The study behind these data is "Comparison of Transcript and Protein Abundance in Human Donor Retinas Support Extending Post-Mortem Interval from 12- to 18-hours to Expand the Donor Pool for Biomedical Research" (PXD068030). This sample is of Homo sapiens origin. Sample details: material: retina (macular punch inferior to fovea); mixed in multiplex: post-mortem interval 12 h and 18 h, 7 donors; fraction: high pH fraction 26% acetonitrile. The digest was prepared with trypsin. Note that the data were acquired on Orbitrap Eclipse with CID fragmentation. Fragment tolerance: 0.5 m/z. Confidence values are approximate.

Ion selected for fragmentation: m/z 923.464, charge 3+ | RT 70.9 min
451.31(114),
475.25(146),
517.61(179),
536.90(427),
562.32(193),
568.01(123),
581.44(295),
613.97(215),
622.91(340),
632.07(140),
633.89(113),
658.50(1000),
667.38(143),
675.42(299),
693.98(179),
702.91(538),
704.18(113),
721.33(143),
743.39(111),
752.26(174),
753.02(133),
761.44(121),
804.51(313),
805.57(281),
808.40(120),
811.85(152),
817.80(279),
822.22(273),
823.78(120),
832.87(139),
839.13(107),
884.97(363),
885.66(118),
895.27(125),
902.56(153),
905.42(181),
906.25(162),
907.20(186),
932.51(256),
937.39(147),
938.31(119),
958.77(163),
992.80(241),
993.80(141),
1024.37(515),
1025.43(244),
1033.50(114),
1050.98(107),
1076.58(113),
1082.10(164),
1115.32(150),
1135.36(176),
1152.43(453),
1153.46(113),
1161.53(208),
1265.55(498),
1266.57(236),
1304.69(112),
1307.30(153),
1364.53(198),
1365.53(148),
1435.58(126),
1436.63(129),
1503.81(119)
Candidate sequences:
1) (tmtpro)-SGILEQTGATAAVLQSDTMDHYR (confidence 99%)
Mods: a TMTpro tag on the N-terminus; Formula: C111[13C]7H191N31[15N]2O41S; Calculated monoisotopic mass: 2767.3771 Da; Matched intensity: 54%; Backbone bonds with an ion: 14 of 22; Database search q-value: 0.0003; Protein: Acidic fibroblast growth factor intracellular-binding protein (FIBP, O43427); Protein positions: 39-61; Species: Homo sapiens; Residues the ladder does not order: S1-I3, E5-Q6, G8-A9, T10-A11, M19-D20, H21-R23
Identified fragments:
451.31(114) ?,
475.25(146) y3,
517.61(179) ?,
536.90(427) y14+++,
562.32(193) b3,
568.01(123) ?,
581.44(295) ?,
613.97(215) ?,
622.91(340) ?,
632.07(140) ?,
633.89(113) ?,
658.50(1000) b11-H2O++,
667.38(143) b11++,
675.42(299) b4,
693.98(179) b12-H2O++,
702.91(538) b12++,
704.18(113) ?,
721.33(143) y5,
743.39(111) b13-H2O++,
752.26(174) ?,
753.02(133) ?,
761.44(121) ?,
804.51(313) y14++ or b5,
805.57(281) ?,
808.40(120) ?,
811.85(152) ?,
817.80(279) ?,
822.22(273) y6,
823.78(120) ?,
832.87(139) ?,
839.13(107) ?,
884.97(363) ?,
885.66(118) ?,
895.27(125) ?,
902.56(153) ?,
905.42(181) ?,
906.25(162) ?,
907.20(186) ?,
932.51(256) b6,
937.39(147) y7,
938.31(119) ?,
958.77(163) ?,
992.80(241) ?,
993.80(141) ?,
1024.37(515) y8,
1025.43(244) y8 isotope,
1033.50(114) b7,
1050.98(107) ?,
1076.58(113) ?,
1082.10(164) ?,
1115.32(150) ?,
1135.36(176) ?,
1152.43(453) y9,
1153.46(113) y9 isotope,
1161.53(208) b9,
1265.55(498) y10,
1266.57(236) y10 isotope,
1304.69(112) ?,
1307.30(153) ?,
1364.53(198) y11,
1365.53(148) y11 isotope,
1435.58(126) y12,
1436.63(129) y12 isotope,
1503.81(119) b13